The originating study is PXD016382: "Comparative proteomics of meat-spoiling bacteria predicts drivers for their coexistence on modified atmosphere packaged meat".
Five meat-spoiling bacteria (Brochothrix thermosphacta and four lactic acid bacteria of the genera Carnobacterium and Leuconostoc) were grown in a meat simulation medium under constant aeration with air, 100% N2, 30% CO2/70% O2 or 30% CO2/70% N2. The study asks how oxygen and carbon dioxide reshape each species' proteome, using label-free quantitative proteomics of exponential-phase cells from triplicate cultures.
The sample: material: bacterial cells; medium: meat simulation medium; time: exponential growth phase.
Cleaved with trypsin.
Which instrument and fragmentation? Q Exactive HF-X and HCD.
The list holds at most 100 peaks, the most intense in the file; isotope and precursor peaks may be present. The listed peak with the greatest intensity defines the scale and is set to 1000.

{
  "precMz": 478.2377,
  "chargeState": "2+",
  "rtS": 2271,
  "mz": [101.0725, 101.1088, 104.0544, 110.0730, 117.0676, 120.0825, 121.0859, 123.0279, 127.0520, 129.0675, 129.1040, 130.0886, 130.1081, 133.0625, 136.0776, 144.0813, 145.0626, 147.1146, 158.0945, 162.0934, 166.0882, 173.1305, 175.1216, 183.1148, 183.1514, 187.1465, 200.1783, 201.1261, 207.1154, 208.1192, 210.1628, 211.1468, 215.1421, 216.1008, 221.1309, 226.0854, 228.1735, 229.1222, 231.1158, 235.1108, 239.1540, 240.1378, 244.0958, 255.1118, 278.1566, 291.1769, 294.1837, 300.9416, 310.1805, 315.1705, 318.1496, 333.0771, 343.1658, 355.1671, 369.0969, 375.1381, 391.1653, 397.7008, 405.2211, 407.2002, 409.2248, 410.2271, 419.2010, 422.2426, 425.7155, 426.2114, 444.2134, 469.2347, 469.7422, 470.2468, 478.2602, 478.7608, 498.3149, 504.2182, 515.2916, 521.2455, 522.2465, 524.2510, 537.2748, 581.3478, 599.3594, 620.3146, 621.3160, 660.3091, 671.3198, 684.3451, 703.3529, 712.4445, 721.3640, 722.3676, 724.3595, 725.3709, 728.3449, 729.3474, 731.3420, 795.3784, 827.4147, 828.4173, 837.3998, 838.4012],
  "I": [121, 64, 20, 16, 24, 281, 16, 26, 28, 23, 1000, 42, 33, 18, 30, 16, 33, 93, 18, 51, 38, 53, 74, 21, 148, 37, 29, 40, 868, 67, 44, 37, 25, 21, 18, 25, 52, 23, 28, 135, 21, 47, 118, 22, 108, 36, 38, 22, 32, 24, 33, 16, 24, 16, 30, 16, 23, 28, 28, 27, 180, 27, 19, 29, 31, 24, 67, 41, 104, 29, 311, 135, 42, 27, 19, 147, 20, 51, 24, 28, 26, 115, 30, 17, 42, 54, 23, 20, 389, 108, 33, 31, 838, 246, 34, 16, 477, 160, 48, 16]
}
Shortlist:
- SFTVNEMK - 99%
PTMs: none
Formula: C41H66N10O14S
Precursor mass error: +13.4 ppm
Matched intensity: 46%
Bonds covered: 6 of 7
Residues whose order the peaks leave open: S1-F2
Peak identities: imm. K at 101.1088 | imm. M at 104.0544 | imm. F at 120.0825 | imm. F M+1 at 121.0859 | y1-18 at 129.1040 | y1-17 at 130.0886 | y1-18 M+1 at 130.1081 | y1 at 147.1146 | a2 at 207.1154 | a2 M+1 at 208.1192 | b2 at 235.1108 | y2 at 278.1566 | TVN internal at 315.1705 | b3-18 at 318.1496 | VNE internal at 343.1658 | NEM internal at 375.1381 | y3 at 407.2002 | y7-18^2 at 425.7155 | y7-17^2 at 426.2114 | TVNE internal at 444.2134 | p-18^2 at 469.2347 | y4-17 at 504.2182 | y4 at 521.2455 | y4 M+1 at 522.2465 | y5 at 620.3146 | y5 M+1 at 621.3160 | b6-18 at 660.3091 | y6-18 at 703.3529 | y6 at 721.3640 | y6 M+1 at 722.3676
Apparently also in the isolation window: KVGFDSFR [z=2] - y1 at 175.1216 | b2 at 228.1735 | y3 at 409.2248 | y4 at 524.2510 | y5 at 671.3198 | y6 at 728.3449 | y7 at 827.4147